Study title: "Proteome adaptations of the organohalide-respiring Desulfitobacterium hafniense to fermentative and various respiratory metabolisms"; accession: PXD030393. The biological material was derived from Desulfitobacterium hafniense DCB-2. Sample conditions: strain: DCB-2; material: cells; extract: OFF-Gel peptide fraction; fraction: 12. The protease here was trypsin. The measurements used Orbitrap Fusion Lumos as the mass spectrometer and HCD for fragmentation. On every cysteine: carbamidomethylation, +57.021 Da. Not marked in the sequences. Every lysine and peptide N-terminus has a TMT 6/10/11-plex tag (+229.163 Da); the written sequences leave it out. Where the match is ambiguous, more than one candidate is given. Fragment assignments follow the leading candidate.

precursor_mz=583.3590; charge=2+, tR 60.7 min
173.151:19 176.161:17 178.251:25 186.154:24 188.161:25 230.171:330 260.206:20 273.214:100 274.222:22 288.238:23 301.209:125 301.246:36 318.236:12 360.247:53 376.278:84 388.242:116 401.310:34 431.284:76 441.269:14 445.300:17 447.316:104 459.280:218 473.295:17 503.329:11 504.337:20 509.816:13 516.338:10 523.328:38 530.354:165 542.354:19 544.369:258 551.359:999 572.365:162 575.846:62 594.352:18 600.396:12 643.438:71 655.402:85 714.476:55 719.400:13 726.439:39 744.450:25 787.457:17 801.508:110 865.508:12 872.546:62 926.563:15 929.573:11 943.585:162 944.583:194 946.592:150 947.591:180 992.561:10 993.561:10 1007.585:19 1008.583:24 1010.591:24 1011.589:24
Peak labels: cleaved tag (230.171), a1 (273.214), b1 (301.209), a2 (360.247), y1 (376.278), b2 (388.242), a3 (431.284), b3-H2O (441.269), y2 (447.316), b3 (459.280), y3-CH4SO (530.354), a4 (544.369), prec-CH4SO^2 (551.359), b4 (572.365), y3 (594.352), y4-CH4SO (643.438), b5-CH4SO (655.402), y5-CH4SO (714.476), b5 (719.400), b6-CH4SO (726.439), y6-CH4SO (801.508), y6 (865.508)
Match: ASAIM(ox)AK (prob. 0.99)
Mods: oxidation on M5
Explained intensity: 70%
Bonds covered: 6 of 6
Measured neutral mass: 1164.703 Da
Cleavage: one end was not made by the enzyme
Stretches of unproven order: none